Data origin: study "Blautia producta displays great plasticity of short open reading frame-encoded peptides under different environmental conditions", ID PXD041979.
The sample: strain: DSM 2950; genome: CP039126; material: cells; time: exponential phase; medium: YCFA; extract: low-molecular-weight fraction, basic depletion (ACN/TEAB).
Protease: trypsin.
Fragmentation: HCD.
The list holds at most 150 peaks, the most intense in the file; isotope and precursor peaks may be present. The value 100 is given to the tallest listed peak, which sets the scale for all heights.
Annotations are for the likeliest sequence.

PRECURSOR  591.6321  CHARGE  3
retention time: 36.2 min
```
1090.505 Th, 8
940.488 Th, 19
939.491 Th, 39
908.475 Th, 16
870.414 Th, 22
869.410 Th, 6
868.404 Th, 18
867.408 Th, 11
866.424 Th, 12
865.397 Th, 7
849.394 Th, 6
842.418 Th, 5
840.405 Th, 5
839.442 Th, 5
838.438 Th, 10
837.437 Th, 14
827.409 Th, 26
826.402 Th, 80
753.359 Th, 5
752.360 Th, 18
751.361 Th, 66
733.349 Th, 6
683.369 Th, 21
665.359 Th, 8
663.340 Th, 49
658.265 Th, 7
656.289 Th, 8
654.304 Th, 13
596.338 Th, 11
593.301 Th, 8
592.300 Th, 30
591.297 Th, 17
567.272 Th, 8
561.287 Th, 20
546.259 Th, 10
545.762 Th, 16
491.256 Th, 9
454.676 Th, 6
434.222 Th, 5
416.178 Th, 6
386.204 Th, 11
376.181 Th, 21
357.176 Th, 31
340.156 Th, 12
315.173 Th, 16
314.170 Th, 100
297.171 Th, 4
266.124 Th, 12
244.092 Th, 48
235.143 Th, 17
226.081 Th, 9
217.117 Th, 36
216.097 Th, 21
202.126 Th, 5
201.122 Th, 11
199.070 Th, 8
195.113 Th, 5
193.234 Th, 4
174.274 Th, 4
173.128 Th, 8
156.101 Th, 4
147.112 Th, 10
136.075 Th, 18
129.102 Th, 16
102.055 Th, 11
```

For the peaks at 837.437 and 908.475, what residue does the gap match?
Here the gap is 71.038, a match for alanine (A) with its residue mass of 71.037.

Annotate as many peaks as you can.
imm E 102.055; y1-H2O 129.102; imm Y 136.075; y1 147.112; int(PGAN) 340.156; y7(2+) 376.181; b4 386.204; y11(2+) 545.762; y11(2+)+i 546.259; y5 567.272; b6 596.338; y6 654.304; b7-H2O 665.359; b7 683.369; y7-H2O 733.349; y7 751.361; y7+i 752.360; y7+2i 753.359; b9 837.437; b9+i 838.438; b9+2i 839.442; y8 865.397; b10 908.475; y11 1090.505

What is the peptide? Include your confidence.
KAGEPLSPGANPSYGAEK (firm)

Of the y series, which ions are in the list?
y1, y5, y6, y7, y8 and y11.